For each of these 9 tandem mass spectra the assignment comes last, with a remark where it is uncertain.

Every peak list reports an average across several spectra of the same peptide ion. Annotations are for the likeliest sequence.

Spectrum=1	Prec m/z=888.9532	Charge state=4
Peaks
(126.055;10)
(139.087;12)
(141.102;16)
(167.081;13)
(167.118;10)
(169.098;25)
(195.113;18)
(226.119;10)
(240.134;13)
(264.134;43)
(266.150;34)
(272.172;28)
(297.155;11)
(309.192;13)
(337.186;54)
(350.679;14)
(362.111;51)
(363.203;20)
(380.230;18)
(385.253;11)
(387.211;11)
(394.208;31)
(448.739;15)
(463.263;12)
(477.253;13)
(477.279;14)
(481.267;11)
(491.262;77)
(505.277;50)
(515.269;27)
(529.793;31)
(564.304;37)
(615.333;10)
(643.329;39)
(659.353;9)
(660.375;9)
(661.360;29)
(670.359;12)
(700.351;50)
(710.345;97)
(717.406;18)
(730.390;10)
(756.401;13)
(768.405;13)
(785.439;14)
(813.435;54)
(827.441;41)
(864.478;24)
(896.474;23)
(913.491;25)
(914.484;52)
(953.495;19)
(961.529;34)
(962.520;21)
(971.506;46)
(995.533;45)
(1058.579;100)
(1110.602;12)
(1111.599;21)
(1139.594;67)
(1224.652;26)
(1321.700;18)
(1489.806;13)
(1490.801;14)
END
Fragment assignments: 272.172 [y2], 385.253 [y3], 717.406 [y6], 864.478 [y7], 961.529 [y8], 481.267 [y8 2+], 1058.579 [y9], 529.793 [y9 2+], 710.345 [y12 2+], 387.211 [b2], 515.269 [b3], 643.329 [b4], 700.351 [b5], 813.435 [b6], 914.484 [b7], 971.506 [b8], 1139.594 [b10], 564.304 [y10-H3PO4 2+], 1224.652 [y11-H3PO4], 1321.700 [y12-H3PO4], 661.360 [y12-H3PO4 2+], 1489.806 [y14-H3PO4], 913.491 [y18-H3PO4 2+], 896.474 [b7-H2O], 953.495 [b8-H2O], 615.333 [a4], 785.439 [a6], 1111.599 [a10], 141.102 [int PA-CO], 167.118 [int PP-CO], 169.098 [int PA], 195.113 [int PP], 226.119 [int QP], 240.134 [int PAA], 266.150 [int PAP], 297.155 [int PAQ], 337.186 [int PPAA], 362.111 [int PPS(ph)], 363.203 [int PAPP], 394.208 [int PPAQ], 491.262 [int PPPAQ], 505.277 [int PPAAPA], 962.520 [y8 isotope], 1490.801 [y14-H3PO4 isotope]
Best match: (itraq4)-NQQQGLTGPAPPPAQPPAAPAPPS(ph)PPFGFQLPR (very high)
Intensity explained: 80% | Bond coverage: 15 of 32 | Protein's organism: Mus musculus | Residues whose order the peaks leave open: N1-Q2, P9-A10, P11-A21, P22-S24, G28-Q30, P32-R33

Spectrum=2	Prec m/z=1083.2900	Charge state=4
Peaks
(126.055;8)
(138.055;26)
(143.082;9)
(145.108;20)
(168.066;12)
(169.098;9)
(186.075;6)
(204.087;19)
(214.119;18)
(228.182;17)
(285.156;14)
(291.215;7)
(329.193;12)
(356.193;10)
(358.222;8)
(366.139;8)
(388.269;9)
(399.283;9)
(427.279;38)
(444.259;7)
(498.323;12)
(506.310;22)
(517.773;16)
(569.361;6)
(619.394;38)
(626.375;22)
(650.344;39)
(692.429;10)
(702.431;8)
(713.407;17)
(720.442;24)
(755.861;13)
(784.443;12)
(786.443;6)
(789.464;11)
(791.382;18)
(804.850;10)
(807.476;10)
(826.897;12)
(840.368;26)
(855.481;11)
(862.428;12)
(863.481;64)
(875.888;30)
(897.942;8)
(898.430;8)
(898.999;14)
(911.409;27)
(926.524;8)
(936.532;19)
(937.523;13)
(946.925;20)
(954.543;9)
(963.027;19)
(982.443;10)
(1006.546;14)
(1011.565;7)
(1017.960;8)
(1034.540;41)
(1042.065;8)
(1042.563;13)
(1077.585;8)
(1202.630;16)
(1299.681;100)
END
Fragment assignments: 329.193 [y3], 1034.540 [y11], 517.773 [y11 2+], 1202.630 [y13], 1299.681 [y14], 650.344 [y14 2+], 786.443 [y15 2+], 863.481 [y17 2+], 898.999 [y18 2+], 963.027 [y20 2+], 1006.546 [y21 2+], 1042.065 [y22 2+], 1077.585 [y23 2+], 506.310 [b3], 619.394 [b4], 720.442 [b5], 807.476 [b6], 954.543 [b7], 1011.565 [b8], 702.431 [b5-H2O], 789.464 [b6-H2O], 936.532 [b7-H2O], 143.082 [int AA], 169.098 [int AP], 214.119 [int AAA], 285.156 [int AAAA], 427.279 [int PGK(itraq4)], 498.323 [int APGK(itraq4)], 692.429 [int PGK(itraq4)PPA], 145.108 [whole tag], 937.523 [b7-H2O isotope], 1042.563 [y22 2+ isotope]
Best match: (itraq4)-ITFITSFGGS(ph)DEEAAAAAAAAAASGAAPGK(itraq4)PPAPPQTGGPAPGR (high)
Intensity explained: 61% | Bond coverage: 17 of 43 | Protein's organism: Mus musculus | Residues whose order the peaks leave open: I1-F3, G9-A21, G25-A26, P28-G29, P32-A33, P34-A41, P42-R44

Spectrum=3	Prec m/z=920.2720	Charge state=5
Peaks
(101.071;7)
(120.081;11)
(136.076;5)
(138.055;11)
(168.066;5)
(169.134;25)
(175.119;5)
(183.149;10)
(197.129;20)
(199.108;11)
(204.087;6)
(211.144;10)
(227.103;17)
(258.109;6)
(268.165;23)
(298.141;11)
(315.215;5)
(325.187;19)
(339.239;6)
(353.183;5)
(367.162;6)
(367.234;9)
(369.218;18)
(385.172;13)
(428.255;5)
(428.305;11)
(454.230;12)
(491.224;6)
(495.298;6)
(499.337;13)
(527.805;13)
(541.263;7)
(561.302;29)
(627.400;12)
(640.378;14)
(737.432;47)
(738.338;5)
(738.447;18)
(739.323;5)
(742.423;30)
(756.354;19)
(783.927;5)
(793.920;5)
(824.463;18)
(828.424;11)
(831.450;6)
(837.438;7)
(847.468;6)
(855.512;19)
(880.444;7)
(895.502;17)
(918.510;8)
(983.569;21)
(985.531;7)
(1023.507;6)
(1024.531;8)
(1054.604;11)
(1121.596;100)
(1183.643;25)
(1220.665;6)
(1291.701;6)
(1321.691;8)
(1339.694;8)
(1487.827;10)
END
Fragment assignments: 175.119 [y1], 640.378 [y6], 737.432 [y7], 369.218 [y7 2+], 824.463 [y8], 895.502 [y9], 1121.596 [y11], 561.302 [y11 2+], 1220.665 [y12], 1291.701 [y13], 1487.827 [y15], 315.215 [b2], 499.337 [b4], 627.400 [b5], 742.423 [b6], 855.512 [b7], 983.569 [b8], 1054.604 [b9], 1183.643 [b10], 1339.694 [b12-H3PO4], 169.134 [int PV-CO], 183.149 [int PL-CO], 197.129 [int PV], 199.108 [int PE-CO], 211.144 [int PL], 227.103 [int PE], 258.109 [int QE], 268.165 [int APV], 298.141 [int PEA], 325.187 [int PVQ], 353.183 [int PPAS], 367.234 [int PVAV], 385.172 [int PEAS], 454.230 [int PVQE], 495.298 [int PLLNG], 541.263 [int PVQES], 101.071 [Q immonium], 738.447 [y7 isotope]
Best match: (itraq4)-GLLAQDLQAESS(ph)PPASPLLNGAPVQESSQPVAVPEASPPASPLR (low); alternatively (itraq4)-GLLAQDLQAESSPPAS(ph)PLLNGAPVQESSQPVAVPEASPPASPLR (very low); alternatively (itraq4)-GLLAQDLQAES(ph)SPPASPLLNGAPVQESSQPVAVPEASPPASPLR (very low)
The peaks do not settle the modification site.
Protein's organism: Mus musculus

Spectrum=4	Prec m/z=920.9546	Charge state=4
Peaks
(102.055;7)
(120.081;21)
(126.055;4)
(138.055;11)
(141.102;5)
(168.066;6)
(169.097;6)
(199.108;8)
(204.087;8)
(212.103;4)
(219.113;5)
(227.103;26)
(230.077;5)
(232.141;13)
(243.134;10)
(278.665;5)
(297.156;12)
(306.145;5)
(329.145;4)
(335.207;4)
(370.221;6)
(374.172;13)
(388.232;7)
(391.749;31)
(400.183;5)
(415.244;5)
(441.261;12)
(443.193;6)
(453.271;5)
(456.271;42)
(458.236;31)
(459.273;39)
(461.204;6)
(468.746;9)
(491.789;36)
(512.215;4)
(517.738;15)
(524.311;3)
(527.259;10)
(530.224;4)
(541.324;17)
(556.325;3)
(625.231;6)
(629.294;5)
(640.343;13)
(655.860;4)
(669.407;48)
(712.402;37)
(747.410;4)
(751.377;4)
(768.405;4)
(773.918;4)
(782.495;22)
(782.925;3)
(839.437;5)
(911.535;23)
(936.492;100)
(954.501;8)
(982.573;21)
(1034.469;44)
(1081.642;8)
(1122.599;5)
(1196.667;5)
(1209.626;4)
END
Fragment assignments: 232.141 [y2], 458.236 [y4], 625.231 [y5], 1034.469 [y9], 517.738 [y9 2+], 388.232 [b3], 459.273 [b4], 556.325 [b5], 669.407 [b6], 782.495 [b7], 911.535 [b8], 982.573 [b9], 1081.642 [b10], 1196.667 [b11], 527.259 [y5-H3PO4], 640.343 [y6-H3PO4], 768.405 [y7-H3PO4], 839.437 [y8-H3PO4], 936.492 [y9-H3PO4], 468.746 [y9-H3PO4 2+], 1122.599 [y11-H3PO4], 1209.626 [y12-H3PO4], 370.221 [b3-H2O], 441.261 [b4-H2O], 141.102 [int AP-CO], 169.097 [int AP], 199.108 [int PE-CO], 212.103 [int NP], 219.113 [int AF], 227.103 [int PE], 230.077 [int DN], 243.134 [int LE], 297.156 [int PAQ], 306.145 [int SAF], 329.145 [int VDN], 374.172 [int PEF], 400.183 [int AVDN], 453.271 [int PLLE], 461.204 [int PEFS], 524.311 [int PLLEA], 102.055 [E immonium], 120.081 [F immonium]
Best match: (itraq4)-AATAPLLEAVDNLSAFASNPEFSSVPAQIS(ph)PEGR (very high)
Intensity explained: 70% | Bond coverage: 13 of 33 | Protein's organism: Mus musculus | Residues whose order the peaks leave open: A1-T3, N12-V25, P26-I29, P31-E32, G33-R34

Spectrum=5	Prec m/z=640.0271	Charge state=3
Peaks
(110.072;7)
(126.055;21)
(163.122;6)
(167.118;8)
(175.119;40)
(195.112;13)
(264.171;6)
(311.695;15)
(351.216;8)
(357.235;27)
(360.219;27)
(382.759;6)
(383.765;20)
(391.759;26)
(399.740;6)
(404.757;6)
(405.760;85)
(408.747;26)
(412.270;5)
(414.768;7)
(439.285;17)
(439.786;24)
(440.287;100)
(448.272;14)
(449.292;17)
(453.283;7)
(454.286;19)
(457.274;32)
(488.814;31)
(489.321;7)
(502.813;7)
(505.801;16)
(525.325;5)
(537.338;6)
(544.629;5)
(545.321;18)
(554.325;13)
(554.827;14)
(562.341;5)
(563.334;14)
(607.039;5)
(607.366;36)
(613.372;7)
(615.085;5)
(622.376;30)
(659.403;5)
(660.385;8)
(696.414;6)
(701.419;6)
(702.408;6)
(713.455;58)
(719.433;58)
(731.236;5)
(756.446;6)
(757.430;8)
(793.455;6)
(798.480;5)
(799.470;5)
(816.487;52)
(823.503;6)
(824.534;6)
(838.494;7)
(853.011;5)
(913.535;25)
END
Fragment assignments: 175.119 [y1], 525.325 [y4], 622.376 [y5], 311.695 [y5 2+], 719.433 [y6], 360.219 [y6 2+], 816.487 [y7], 408.747 [y7 2+], 913.535 [y8], 457.274 [y8 2+], 505.801 [y9 2+], 554.325 [y10 2+], 702.408 [y6-NH3], 799.470 [y7-NH3], 713.455 [b5-H3PO4], 357.235 [b5-H3PO4 2+], 405.760 [b6-H3PO4 2+], 454.286 [b7-H3PO4 2+], 502.813 [b8-H3PO4 2+], 823.503 [b14-H3PO4 2+], 607.366 [precursor-H3PO4 3+], 167.118 [int PP-CO], 195.112 [int PP], 351.216 [int PPR], 448.272 [int PPPR], 545.321 [int PPPPR], 554.827 [y10 2+ isotope]
Best match: (itraq4)-IGGK(itraq4)S(ph)PPPPPPPPRR (very high)
Intensity explained: 60% | Bond coverage: 8 of 14 | Protein's organism: Mus musculus | Residues whose order the peaks leave open: I1-S5, P12-R14

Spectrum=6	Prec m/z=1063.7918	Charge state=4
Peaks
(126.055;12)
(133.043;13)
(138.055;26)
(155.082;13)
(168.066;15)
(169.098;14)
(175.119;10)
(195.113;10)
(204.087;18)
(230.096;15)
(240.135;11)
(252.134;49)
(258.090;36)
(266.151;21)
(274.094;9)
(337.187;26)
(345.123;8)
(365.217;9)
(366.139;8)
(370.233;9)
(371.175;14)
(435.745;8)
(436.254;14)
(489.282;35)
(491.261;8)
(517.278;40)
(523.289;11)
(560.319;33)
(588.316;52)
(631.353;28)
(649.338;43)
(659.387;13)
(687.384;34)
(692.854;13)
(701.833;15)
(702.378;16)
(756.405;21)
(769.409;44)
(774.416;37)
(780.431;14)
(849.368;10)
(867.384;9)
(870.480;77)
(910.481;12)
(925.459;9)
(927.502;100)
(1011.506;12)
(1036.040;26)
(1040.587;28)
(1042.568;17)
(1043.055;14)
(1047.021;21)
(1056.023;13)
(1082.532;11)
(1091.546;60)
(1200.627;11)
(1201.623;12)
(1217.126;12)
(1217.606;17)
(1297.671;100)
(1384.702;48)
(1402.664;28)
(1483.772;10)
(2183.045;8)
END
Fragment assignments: 175.119 [y1], 489.282 [y5], 560.319 [y6], 631.353 [y7], 870.480 [y10], 435.745 [y10 2+], 927.502 [y11], 1040.587 [y12], 1200.627 [y13], 1297.671 [y14], 649.338 [y14 2+], 1384.702 [y15], 692.854 [y15 2+], 1483.772 [y16], 910.481 [y20 2+], 1036.040 [y23 2+], 867.384 [b7], 1402.664 [b13], 701.833 [b13 2+], 1056.023 [b21 2+], 1091.546 [b22 2+], 756.405 [y9-NH3], 370.233 [b2-H3PO4], 769.409 [b7-H3PO4], 849.368 [b7-H2O], 925.459 [b18-H2O 2+], 1011.506 [b20-H2O 2+], 1047.021 [b21-H2O 2+], 1082.532 [b22-H2O 2+], 155.082 [int PG], 169.098 [int AP], 195.113 [int PP], 230.096 [int PC(cam)-CO], 240.135 [int AAP], 252.134 [int PGP], 258.090 [int PC(cam)], 266.151 [int APP], 337.187 [int AAPP], 345.123 [int SPC(cam)], 365.217 [int LPGP], 371.175 [int PC(cam)L], 436.254 [int PPAAV], 491.261 [int PGPPAA], 517.278 [int PPGPPA], 523.289 [int PPAAVS], 133.043 [C(cam) immonium], 1201.623 [y13 isotope]
Best match: (itraq4)-RS(ph)PGGTSPPNGGLPGPLTATAAPPGPPAAVSPC(cam)LGPAAAAGSGLR (low); alternatively (itraq4)-RSPGGTS(ph)PPNGGLPGPLTATAAPPGPPAAVSPC(cam)LGPAAAAGSGLR (very low); alternatively (itraq4)-RSPGGT(ph)SPPNGGLPGPLTATAAPPGPPAAVSPC(cam)LGPAAAAGSGLR (very low)
The peaks do not settle the modification site.
Protein's organism: Mus musculus

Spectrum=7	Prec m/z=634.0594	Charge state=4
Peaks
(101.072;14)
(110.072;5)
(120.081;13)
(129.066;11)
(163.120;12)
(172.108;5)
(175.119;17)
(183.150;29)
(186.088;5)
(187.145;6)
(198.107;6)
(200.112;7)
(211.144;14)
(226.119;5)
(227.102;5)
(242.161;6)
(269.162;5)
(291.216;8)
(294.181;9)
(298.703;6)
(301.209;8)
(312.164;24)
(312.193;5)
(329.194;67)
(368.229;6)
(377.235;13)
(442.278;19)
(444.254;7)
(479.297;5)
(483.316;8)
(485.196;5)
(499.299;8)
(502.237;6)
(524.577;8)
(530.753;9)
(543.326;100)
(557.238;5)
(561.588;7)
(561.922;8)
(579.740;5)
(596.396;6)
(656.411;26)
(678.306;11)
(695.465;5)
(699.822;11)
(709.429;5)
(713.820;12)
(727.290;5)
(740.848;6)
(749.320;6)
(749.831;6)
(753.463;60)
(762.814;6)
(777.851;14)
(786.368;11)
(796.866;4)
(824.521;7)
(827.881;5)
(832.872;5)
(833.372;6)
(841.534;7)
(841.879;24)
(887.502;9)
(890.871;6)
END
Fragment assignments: 175.119 [y1], 329.194 [y3], 442.278 [y4], 543.326 [y5], 656.411 [y6], 753.463 [y7], 377.235 [y7 2+], 301.209 [b1], 312.164 [y3-NH3], 368.229 [y7-H2O 2+], 483.316 [b3-H3PO4], 242.161 [b3-H3PO4 2+], 596.396 [b4-H3PO4], 298.703 [b4-H3PO4 2+], 695.465 [b5-H3PO4], 129.066 [int GA], 183.150 [int PL-CO], 186.088 [int GQ], 211.144 [int PL], 226.119 [int QP], 294.181 [int PLT-H2O], 312.193 [int PLT], 101.072 [Q immonium], 120.081 [F immonium]
Best match: (itraq4)-RIS(ph)IVES(ph)C(cam)FGAAGQPLTIPGR (very high)
Intensity explained: 62% | Bond coverage: 7 of 20 | Protein's organism: Mus musculus | Residues whose order the peaks leave open: I2-Q14, P19-G20

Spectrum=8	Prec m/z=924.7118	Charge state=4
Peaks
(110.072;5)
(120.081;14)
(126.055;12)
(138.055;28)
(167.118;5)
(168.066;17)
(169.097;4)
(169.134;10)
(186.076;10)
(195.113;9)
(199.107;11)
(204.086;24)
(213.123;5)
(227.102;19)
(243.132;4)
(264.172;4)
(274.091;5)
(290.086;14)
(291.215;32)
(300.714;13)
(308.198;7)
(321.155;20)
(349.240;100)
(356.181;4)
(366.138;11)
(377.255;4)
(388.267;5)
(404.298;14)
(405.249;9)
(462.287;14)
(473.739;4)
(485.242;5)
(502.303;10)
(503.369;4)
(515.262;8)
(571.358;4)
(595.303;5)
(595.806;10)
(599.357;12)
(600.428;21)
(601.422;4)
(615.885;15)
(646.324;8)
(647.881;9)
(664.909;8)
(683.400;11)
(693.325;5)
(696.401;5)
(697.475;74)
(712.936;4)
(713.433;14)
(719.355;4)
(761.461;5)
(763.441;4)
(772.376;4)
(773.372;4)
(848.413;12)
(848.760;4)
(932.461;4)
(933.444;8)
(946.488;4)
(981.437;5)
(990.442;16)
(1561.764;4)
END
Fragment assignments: 291.215 [y1], 404.298 [y2], 503.369 [y3], 600.428 [y4], 300.714 [y4 2+], 697.475 [y5], 349.240 [y5 2+], 462.287 [y7 2+], 615.885 [y10 2+], 712.936 [y12 2+], 761.461 [y13 2+], 946.488 [b7], 473.739 [b7 2+], 595.303 [b10 2+], 405.249 [y6-NH3 2+], 515.262 [b8-H2O 2+], 1561.764 [b14-H3PO4], 990.442 [b18-H3PO4 2+], 167.118 [int PP-CO], 195.113 [int PP], 199.107 [int PE-CO], 227.102 [int PE], 308.198 [int PPL], 502.303 [int PPPPL], 599.357 [int PPPPPL], 110.072 [H immonium], 601.422 [y4 isotope]
Best match: (itraq4)-YSVHSIDTAATSTT(ph)PPGS(ph)PPPPPPLPEPPVLK(itraq4) (very low); alternatively (itraq4)-YSVHSIDTAATS(ph)TTPPGS(ph)PPPPPPLPEPPVLK(itraq4) (very low); alternatively (itraq4)-YSVHSIDTAATST(ph)TPPGS(ph)PPPPPPLPEPPVLK(itraq4) (very low); alternatively (itraq4)-YSVHSIDT(ph)AATSTTPPGS(ph)PPPPPPLPEPPVLK(itraq4) (very low)
The peaks do not settle the modification site.

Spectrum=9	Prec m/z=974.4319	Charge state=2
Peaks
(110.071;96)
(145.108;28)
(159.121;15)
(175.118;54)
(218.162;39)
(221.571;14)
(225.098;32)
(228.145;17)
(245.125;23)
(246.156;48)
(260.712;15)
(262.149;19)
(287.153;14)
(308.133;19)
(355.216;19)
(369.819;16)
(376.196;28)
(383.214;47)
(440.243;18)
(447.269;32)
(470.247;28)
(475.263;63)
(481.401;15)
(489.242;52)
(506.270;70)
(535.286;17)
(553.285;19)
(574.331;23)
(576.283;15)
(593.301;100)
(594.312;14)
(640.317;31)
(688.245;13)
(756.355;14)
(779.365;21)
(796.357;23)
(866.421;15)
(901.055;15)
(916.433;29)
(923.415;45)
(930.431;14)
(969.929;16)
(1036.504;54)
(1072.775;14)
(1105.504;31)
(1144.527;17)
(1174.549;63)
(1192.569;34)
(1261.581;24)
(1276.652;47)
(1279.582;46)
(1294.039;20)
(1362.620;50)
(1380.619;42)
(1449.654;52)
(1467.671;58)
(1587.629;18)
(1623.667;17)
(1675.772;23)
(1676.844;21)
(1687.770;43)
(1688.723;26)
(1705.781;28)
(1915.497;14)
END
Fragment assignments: 175.118 [y1], 262.149 [y2], 506.270 [y4], 593.301 [y5], 779.365 [y7], 923.415 [y9], 1036.504 [y10], 246.156 [b1], 383.214 [b2], 470.247 [b3], 245.125 [y2-NH3], 489.242 [y4-NH3], 1279.582 [y13-H3PO4], 1467.671 [y15-H3PO4], 553.285 [b4-H2O], 640.317 [b5-H2O], 1675.772 [b16-H3PO4], 218.162 [a1], 355.216 [a2], 225.098 [int HS], 110.071 [H immonium], 145.108 [whole tag], 594.312 [y5 isotope]
Best match: (itraq4)-THSTSSS(ph)IGSGESPFSR (low); alternatively (itraq4)-THSTS(ph)SSIGSGESPFSR (very low); alternatively (itraq4)-THSTSS(ph)SIGSGESPFSR (very low)
The peaks do not settle the modification site.
Protein's organism: Mus musculus

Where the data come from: Organism(s): Mus musculus. The method of fragmentation was HCD.